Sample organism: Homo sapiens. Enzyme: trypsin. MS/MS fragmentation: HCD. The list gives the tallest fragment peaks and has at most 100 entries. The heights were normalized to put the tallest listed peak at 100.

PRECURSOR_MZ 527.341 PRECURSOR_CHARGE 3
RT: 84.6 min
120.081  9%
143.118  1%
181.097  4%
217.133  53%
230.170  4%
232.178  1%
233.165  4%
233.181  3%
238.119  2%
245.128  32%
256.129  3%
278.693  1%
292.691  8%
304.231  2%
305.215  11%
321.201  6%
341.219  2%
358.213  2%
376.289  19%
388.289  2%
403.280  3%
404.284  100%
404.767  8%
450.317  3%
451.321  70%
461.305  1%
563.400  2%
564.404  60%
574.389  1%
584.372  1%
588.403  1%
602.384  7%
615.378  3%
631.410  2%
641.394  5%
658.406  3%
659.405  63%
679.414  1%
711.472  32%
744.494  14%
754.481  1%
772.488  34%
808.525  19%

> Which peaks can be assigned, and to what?
120.081 (Imm-F) | 217.133 (int PF-CO) | 238.119 (int PTG-H2O) | 245.128 (int PF) | 256.129 (int PTG) | 305.215 (intact tag) | 358.213 (int LPF) | 376.289 (a1) | 404.284 (b1) | 404.767 (y4++) | 451.321 (y1) | 461.305 (y5++) | 564.404 (y2) | 574.389 (a3) | 584.372 (b3-H2O) | 602.384 (b3) | 631.410 (a4) | 641.394 (b4-H2O) | 659.405 (b4) | 711.472 (y3) | 744.494 (a5) | 754.481 (b5-H2O) | 772.488 (b5) | 808.525 (y4)

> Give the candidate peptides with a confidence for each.
[TMTpro]-VPTGLPFIK[TMTpro]
Assignment confidence: 0.99